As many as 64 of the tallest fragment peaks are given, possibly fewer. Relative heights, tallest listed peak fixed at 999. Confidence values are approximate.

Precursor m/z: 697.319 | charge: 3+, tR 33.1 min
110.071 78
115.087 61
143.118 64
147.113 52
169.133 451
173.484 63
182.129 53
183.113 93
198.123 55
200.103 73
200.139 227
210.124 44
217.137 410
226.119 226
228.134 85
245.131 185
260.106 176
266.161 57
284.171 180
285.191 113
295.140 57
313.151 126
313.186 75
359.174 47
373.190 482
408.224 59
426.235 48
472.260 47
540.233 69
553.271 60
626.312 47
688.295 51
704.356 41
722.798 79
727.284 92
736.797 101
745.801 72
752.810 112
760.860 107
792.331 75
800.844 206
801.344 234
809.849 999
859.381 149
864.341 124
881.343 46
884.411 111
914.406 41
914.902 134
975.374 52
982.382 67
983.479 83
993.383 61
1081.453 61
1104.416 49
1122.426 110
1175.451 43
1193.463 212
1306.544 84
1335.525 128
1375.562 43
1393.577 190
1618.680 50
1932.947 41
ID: LMQVPQSLAEEHY(+79.97)AEHK, 99%
Intensity explained: 70%
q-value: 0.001
Protein: Nucleoside diphosphate kinase (ndk, A0A9E6ZJF5)
Protein positions: 31-47
Taxon: Alicyclobacillus acidoterrestris
Order taken from the database: L1-M2, P5-Q6, Y13-E15
Identified fragments: 110.071: Imm-H, 147.113: y1, 198.123: internal PQ-CO, 200.139: internal QV-CO, 217.137: a2, 226.119: internal PQ, 228.134: internal QV, 245.131: b2, 260.106: internal MQ, 266.161: y2-H2O, 284.171: y2, 295.140: internal PQS-H2O, 313.151: internal PQS, 359.174: internal MQV, 373.190: b3, 426.235: internal PQSL, 472.260: b4, 626.312: internal PQSLAE, 727.284: y5, 752.810: y12-NH3^2, 800.844: y13-H2O^2, 801.344: y13-H2O^2 M+1, 809.849: y13^2, 859.381: y14^2, 864.341: y6, 914.406: y15-H2O^2, 914.902: y15-NH3^2, 975.374: y7-H2O, 993.383: y7, 1104.416: y8-H2O, 1122.426: y8, 1175.451: y9-H2O, 1193.463: y9, 1306.544: y10, 1375.562: y11-H2O, 1393.577: y11, 1618.680: y13

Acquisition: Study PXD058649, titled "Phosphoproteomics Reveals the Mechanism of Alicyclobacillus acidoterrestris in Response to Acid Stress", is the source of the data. Sample species: Alicyclobacillus acidoterrestris. Experimental condition: material: cells; medium: AAM medium. Cleavage enzyme: trypsin. Instrument: Q Exactive HF (fragmentation by HCD).